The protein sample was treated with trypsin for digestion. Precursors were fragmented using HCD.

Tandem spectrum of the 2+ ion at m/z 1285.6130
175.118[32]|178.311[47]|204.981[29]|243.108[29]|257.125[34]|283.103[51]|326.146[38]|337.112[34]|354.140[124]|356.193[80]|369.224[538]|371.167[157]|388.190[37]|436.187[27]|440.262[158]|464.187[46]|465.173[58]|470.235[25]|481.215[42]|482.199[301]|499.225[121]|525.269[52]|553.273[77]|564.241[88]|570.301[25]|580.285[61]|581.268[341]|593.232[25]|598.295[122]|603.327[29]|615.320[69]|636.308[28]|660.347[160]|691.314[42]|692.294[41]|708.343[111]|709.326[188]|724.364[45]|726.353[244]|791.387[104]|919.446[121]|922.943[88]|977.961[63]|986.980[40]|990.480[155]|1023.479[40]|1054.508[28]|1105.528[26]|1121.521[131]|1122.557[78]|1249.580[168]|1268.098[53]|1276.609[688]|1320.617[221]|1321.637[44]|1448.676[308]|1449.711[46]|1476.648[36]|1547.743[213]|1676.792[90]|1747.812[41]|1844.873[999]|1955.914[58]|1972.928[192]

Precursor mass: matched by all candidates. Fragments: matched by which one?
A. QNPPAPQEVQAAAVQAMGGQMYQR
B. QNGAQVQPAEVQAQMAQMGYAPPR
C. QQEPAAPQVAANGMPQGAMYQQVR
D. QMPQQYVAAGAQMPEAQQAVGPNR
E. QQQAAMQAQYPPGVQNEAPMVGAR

The peptide is QNGAQVQPAEVQAQMAQMGYAPPR (B). Matched b and y ion counts: 3 for A, 28 for B, 2 for C, 1 for D and 2 for E.

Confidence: 99%
Peaks accounted for: y1 (175.118), y3 (369.224), y4 (440.262), y5 (603.327), y6 (660.347), y7 (791.387), y8 (919.446), y9 (990.480), y10 (1121.521), y11 (1249.580), y12 (1320.617), y13 (1448.676), y14 (1547.743), y15 (1676.792), y16 (1747.812), y17 (1844.873), y17(2+) (922.943), y18 (1972.928), y18(2+) (986.980), b2 (243.108), b4 (371.167), b5 (499.225), b6 (598.295), b7 (726.353), b10 (1023.479), b11 (1122.557), b13 (1321.637), b14 (1449.711), y18-17 (1955.914), y18-18(2+) (977.961), b3-17 (283.103), b4-17 (354.140), b5-18 (481.215), b5-17 (482.199), b6-18 (580.285), b6-17 (581.268), b7-18 (708.343), b7-17 (709.326), b11-17 (1105.528), a6 (570.301), precursor-18(2+) (1276.609), GAQ internal (257.125), QVQ internal (356.193), PAEVQ internal (525.269)